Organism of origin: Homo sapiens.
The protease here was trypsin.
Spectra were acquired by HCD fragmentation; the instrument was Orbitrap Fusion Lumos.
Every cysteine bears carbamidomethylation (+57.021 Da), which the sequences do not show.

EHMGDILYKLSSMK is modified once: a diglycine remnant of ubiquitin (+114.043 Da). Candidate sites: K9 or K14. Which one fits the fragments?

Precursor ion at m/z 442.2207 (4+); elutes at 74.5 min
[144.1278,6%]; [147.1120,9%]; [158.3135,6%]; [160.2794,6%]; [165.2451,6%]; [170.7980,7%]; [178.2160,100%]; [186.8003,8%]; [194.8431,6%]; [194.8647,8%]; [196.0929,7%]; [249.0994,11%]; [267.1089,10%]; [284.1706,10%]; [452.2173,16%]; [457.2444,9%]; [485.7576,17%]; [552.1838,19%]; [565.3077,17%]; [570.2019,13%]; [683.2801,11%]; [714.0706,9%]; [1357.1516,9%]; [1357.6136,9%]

So it is K9: EHMGDILYK[GG]LSSMK. The observation of y1 at 147.1120, y4 at 452.2173 and y5 at 565.3077 is consistent with K9 and inconsistent with K14.

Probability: 0.99
Fragment assignments:
147.1120	y1
452.2173	y4
565.3077	y5
485.7576	y7²⁺
267.1089	b2
570.2019	b5
683.2801	b6
249.0994	b2-H2O
552.1838	b5-H2O